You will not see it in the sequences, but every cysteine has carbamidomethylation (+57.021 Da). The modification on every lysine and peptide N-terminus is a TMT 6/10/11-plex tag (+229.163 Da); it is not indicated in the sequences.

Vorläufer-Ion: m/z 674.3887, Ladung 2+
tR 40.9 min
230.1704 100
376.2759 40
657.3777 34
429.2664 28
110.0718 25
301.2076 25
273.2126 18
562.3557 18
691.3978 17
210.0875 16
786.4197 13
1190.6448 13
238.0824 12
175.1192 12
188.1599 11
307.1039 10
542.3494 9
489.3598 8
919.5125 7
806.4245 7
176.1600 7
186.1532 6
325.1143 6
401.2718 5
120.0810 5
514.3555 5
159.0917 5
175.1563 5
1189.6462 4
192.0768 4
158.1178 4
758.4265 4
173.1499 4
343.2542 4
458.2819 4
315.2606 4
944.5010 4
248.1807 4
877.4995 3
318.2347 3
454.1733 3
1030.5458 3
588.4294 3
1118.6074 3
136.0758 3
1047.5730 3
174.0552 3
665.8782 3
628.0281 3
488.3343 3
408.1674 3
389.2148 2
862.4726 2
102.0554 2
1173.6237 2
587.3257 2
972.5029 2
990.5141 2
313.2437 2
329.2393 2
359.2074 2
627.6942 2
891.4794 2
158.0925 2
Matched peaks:
y1 +K: 376.2759
y2 +W: 562.3557
y3 +E: 691.3978
y4 +D: 806.4245
y5 +L: 919.5125
y6 +Q: 1047.5730
b1 +A: 301.2076
b2 +Q: 429.2664
b3 +L: 542.3494
b4 +D: 657.3777
b5 +E: 786.4197
b6 +W: 972.5029
y6-NH3: 1030.5458
a1: 273.2126
a2: 401.2718
a3: 514.3555
a5: 758.4265
a6: 944.5010
parent-NH3++: 665.8782
immonium E: 102.0554
immonium W: 159.0917
whole tag: 230.1704
What it could be:
- AQLDEWK - secure
Mods: only the fixed ones
Error: +2.1 ppm
Matched intensity: 61%
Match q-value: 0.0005
Organism: Mus musculus
Stretches of unproven order: none

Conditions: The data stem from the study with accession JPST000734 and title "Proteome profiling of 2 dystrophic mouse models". Species: Mus musculus. Sample conditions: strain: C57BL/6 background; material: tibialis anterior muscle; health: mixed: healthy and Duchenne muscular dystrophy models; multiplexed genotypes: wild type, mdx, mdx52 (3 mice each); fraction: IEF fraction 45. Enzyme used for proteolysis: trypsin. Setup: Q Exactive, HCD.